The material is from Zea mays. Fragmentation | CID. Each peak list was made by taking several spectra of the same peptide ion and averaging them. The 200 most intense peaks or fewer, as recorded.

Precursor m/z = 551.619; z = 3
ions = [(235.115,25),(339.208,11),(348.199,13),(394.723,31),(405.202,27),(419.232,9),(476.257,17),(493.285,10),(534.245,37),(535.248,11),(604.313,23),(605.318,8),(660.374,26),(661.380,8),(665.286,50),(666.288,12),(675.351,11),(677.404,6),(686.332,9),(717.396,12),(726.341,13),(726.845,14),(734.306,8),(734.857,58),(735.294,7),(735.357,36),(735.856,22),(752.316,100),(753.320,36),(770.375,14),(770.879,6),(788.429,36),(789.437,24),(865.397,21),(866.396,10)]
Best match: LAPHIQQLSMESNGK (confident, 99%)
Elemental formula: C70H117N21O23S; Monoisotopic mass: 1651.8352 Da; Explained intensity: 95%; Protein: Glucose-6-phosphate isomerase, cytosolic (PHI1, P49105); Location: 350-364
Labelled peaks:
752.316	y7+
734.857	y13++
665.286	y6+
534.245	y5+
788.429	b7+
735.357	y13++ isotope
753.320	y7+ isotope
394.723	b7++
405.202	y4+
660.374	b6+
235.115	int(PH)
789.437	b7+ isotope
604.313	int(PHIQQ)
735.856	y13++ 2nd isotope
865.397	y8+
476.257	int(PHIQ)
726.845	y13-NH3++ isotope
770.375	y14++
348.199	int(PHI)
726.341	y13-NH3++
666.288	y6+ isotope
717.396	int(PHIQQL)
535.248	y5+ isotope
866.396	y8+ isotope
686.332	y12++
419.232	b4+
605.318	int(PHIQQ) isotope
661.380	b6+ isotope
734.306	y7-H2O+
735.294	y7-NH3+
770.879	y14++ isotope